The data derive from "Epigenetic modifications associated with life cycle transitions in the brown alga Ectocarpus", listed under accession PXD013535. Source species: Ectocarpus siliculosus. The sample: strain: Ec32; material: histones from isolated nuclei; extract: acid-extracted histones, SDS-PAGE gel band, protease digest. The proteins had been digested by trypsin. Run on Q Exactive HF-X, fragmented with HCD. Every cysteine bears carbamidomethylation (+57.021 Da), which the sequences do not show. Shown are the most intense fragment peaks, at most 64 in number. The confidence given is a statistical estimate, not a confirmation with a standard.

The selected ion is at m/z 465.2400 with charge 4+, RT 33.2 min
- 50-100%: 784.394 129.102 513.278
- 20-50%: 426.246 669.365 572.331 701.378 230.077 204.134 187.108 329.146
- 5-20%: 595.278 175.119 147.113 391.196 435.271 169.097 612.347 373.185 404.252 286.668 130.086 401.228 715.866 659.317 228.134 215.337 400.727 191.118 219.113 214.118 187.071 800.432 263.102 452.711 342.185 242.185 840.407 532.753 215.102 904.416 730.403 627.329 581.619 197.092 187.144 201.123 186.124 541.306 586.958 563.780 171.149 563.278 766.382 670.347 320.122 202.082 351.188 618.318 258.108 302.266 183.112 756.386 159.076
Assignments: 147.113 -> y1 +K, 204.134 -> y2 +G, 404.252 -> y4 +TV, 670.347 -> y6 +EH, 904.416 -> y8 +SM(ox), 452.711 -> y8²⁺, 595.278 -> y11²⁺ +GEV, 715.866 -> y13²⁺ +LK, 586.958 -> y16³⁺ +NDV, 214.118 -> b2 +VN, 329.146 -> b3 +D, 541.306 -> b5 +VL, 659.317 -> b12²⁺, 129.102 -> y1-H2O, 130.086 -> y1-NH3, 187.108 -> y2-NH3, 563.278 -> y11-CH4SO²⁺, 756.386 -> y14-H2O²⁺, 197.092 -> b2-NH3, 186.124 -> a2, 563.780 -> y11-CH4SO²⁺ iso1
First choice: VNDVLKGEVSM(ox)EHTVGK 99%
PTMs: oxidation on M11
Precursor error: +0.4 ppm
Matched intensity: 32%
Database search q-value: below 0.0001
Taxon: Ectocarpus siliculosus
Observed mass: 1856.931 Da
Stretches of unproven order: G7-V9, S10-M11, T14-V15